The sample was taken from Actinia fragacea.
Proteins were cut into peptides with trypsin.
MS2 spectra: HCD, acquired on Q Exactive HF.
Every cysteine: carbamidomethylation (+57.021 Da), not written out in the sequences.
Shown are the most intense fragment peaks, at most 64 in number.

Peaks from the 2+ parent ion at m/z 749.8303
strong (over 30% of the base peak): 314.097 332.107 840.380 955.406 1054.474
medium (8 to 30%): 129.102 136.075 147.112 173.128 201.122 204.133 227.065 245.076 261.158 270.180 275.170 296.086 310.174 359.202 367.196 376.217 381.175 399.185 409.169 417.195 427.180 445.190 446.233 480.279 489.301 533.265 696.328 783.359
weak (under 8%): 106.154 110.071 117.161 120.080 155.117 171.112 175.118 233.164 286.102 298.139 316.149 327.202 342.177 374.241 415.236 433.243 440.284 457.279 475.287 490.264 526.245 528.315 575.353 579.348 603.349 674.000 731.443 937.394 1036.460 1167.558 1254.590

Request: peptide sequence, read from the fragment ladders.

The 2+ precursor at m/z 749.8303 corresponds to a neutral mass of 1497.646 Da.

For the y series, read from the C-terminus and start from water plus a proton (19.018):
y1 175.118: +156.100 = R
y3 359.202: +184.084 = possibly P + S
y4 446.233: +87.031 = S
y5 533.265: +87.032 = S
y6 696.328: +163.063 = Y
y7 783.359: +87.031 = S
y8 840.380: +57.021 = G
y9 955.406: +115.026 = D
y10 1054.474: +99.068 = V
y11 1167.558: +113.084 = L/I
y12 1254.590: +87.032 = S
Subtract the last y ion from the whole peptide (MH+): 244.06 = possibly D + E

b series, N-terminal end first, starting from the mass of a proton (1.007):
b2 245.076: +244.069 = possibly D + E, or M(+15.99) + P
b3 332.107: +87.031 = S
b4 445.190: +113.083 = L/I

What the steps support is <244.069>SLVDGSYSS<184.084>R; they leave the rest open. L stands for leucine or isoleucine, which have the same mass.

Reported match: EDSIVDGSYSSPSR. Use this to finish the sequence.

244.069 Da is ED, whose residues add up to 244.070.
184.084 Da is PS, whose residues add up to 184.085.
Peptide mass: 1497.658 Da (calculated).

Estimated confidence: 99%
Marked peaks:
175.12  y(1)
359.20  y(3)
446.23  y(4)
533.27  y(5)
696.33  y(6)
783.36  y(7)
840.38  y(8)
955.41  y(9)
1054.47  y(10)
1167.56  y(11)
1254.59  y(12)
245.08  b(2)
332.11  b(3)
445.19  b(4)
342.18  y(3)-17
937.39  y(9)-18
1036.46  y(10)-18
227.07  b(2)-18
314.10  b(3)-18
427.18  b(4)-18
526.25  b(5)-18
417.20  a(4)
173.13  internal-SI-28
201.12  internal-SI
298.14  internal-DSI-18
316.15  internal-DSI
136.08  Imm-Y